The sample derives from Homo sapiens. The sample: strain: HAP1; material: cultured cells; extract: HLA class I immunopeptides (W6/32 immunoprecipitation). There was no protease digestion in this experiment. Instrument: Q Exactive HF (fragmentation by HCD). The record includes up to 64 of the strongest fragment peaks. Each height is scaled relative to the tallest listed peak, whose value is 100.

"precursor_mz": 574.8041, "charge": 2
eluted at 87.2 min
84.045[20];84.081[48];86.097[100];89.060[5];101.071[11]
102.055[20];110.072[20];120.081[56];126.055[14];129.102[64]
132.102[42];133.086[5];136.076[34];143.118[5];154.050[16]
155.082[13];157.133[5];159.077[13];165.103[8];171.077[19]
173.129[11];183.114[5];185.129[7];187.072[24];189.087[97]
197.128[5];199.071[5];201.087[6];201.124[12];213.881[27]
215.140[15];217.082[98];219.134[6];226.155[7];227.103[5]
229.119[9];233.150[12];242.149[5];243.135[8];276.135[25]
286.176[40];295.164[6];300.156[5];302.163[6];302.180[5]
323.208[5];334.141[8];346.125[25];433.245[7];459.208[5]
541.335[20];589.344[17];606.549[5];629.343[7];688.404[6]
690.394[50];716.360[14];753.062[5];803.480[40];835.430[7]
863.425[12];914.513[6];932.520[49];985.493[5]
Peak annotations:
imm. E-H2O: 84.045
imm. L/I: 86.097
imm. E: 102.055
imm. F: 120.081
y1: 132.102
int PG: 155.082
a2: 189.087
int LT-H2O: 197.128
b2-H2O: 199.071
int LT: 215.140
b2: 217.082
int EL: 243.135
y3: 286.176
b3: 346.125
y4: 433.245
b4: 459.208
y5: 589.344
y6: 690.394
b6: 716.360
y7: 803.480
a7: 835.430
b7: 863.425
y8-H2O: 914.513
y8: 932.520
Plausible peptides:
- SEELTRFPGL (prob. 0.99)
Modifications: none
Elemental formula: C51H81N13O17
Calculated mass: 1147.5873 Da
Precursor error: +5.5 ppm
Matched intensity: 60%
Backbone bonds with an ion: 7 of 9
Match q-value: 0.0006
Protein: Uncharacterized protein C1orf198 (C1orf198, Q9H425)
Observed mass: 1147.594 Da
Order taken from the database: S1-E2, P8-G9